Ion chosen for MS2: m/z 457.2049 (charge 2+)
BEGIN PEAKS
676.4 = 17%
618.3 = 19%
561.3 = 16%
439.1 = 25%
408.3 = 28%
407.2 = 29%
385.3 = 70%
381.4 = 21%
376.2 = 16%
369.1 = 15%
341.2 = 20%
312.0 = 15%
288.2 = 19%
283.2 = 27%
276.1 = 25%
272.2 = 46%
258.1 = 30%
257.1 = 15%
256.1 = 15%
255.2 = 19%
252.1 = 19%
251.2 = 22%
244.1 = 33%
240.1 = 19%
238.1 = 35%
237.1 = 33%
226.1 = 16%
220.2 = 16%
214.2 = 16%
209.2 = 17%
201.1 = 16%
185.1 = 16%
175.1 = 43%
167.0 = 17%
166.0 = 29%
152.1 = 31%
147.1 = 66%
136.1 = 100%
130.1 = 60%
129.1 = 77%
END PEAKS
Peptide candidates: {"S(+79.97)QGTALEK": "99%"}
Monoisotopic mass: 912.3954 Da
Error: -0.1 ppm
Intensity explained: 19%
Backbone bonds with an ion: 4 of 7
Protein's organism: Mus musculus
Observed mass: 912.395 Da
Order not shown by the fragments: S1-Q2, T4-L6
Annotated peaks:
  147.1 y1
  276.1 y2
  561.3 y5
  618.3 y6
  129.1 y1-H2O
  255.2 b3-H3PO4

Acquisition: This sample is of Mus musculus origin. Instrument = Orbitrap Fusion Lumos. Fragment m/z values are accurate only to about 0.5.